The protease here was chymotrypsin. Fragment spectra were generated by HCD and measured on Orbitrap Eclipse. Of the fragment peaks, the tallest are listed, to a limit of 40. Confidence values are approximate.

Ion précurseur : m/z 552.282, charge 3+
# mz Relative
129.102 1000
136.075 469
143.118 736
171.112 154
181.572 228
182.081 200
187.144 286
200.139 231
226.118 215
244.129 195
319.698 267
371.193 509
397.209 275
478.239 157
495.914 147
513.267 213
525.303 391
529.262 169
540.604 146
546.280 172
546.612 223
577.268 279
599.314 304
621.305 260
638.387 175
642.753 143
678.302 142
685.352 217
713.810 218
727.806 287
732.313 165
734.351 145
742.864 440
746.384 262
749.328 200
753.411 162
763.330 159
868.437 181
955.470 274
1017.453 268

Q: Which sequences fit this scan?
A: GLDKNATSDDIKKSY
Confidence: 0.99
Alternative assignments: none

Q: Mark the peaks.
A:
136.075: imm(Y)
143.118: a2
171.112: b2
182.081: y1
244.129: int DK
319.698: y5(2+)
397.209: y3
478.239: y8(2+)
525.303: y4
546.280: precursor-H2O(3+)
546.612: precursor-NH3(3+)
599.314: b6
621.305: y11(2+)
638.387: y5
685.352: y12(2+)
734.351: y13-NH3(2+)
742.864: y13(2+)
753.411: y6
868.437: y7
955.470: y8
1017.453: b10

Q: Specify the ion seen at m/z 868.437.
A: The peak at m/z 868.437 is assigned to y7, which represents the last 7 residues (DDIKKSY), charge 1+.

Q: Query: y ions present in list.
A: y1, y3, y4, y5, y6, y7, y8, y11, y12 and y13.

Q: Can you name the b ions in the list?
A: b2, b6 and b10.